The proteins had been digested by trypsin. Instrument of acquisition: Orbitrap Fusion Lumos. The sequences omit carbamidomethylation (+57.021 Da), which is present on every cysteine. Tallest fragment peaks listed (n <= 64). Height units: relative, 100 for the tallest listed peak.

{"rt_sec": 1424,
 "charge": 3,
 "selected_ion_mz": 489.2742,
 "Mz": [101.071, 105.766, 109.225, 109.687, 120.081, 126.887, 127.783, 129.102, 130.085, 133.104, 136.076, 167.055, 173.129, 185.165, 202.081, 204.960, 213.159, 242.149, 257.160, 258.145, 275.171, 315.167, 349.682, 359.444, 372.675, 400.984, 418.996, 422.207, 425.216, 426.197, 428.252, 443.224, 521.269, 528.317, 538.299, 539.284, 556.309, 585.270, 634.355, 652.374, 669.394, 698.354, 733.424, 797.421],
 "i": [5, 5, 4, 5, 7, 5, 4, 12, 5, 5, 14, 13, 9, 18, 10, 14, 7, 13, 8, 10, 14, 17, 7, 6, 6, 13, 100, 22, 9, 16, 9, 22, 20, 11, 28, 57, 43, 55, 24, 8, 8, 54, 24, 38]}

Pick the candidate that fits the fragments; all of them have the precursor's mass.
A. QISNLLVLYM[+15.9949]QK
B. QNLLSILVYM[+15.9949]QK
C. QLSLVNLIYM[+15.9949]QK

QISNLLVLYM[+15.9949]QK, labeled A. A count of matched b and y ions gives 10 for A, 6 for B and 6 for C.

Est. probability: 99%
Peak assignments: a_1 at 101.071; y_1-H2O at 129.102; y_1-NH3 at 130.085; imm(Y) at 136.076; int(LV-CO) at 185.165; int(SN) at 202.081; int(LV) at 213.159; b_2 at 242.149; y_2-H2O at 257.160; y_2-NH3 at 258.145; y_2 at 275.171; int(ISN) at 315.167; y_5++ at 349.682; y_3 at 422.207; b_4-H2O at 425.216; b_4-NH3 at 426.197; int(ISNL) at 428.252; b_4 at 443.224; y_4-CH4SO at 521.269; a_5 at 528.317; b_5-H2O at 538.299; b_5-NH3 at 539.284; b_5 at 556.309; y_4 at 585.270; y_5-CH4SO at 634.355; b_6 at 669.394; y_5 at 698.354; y_6-CH4SO at 733.424; y_6 at 797.421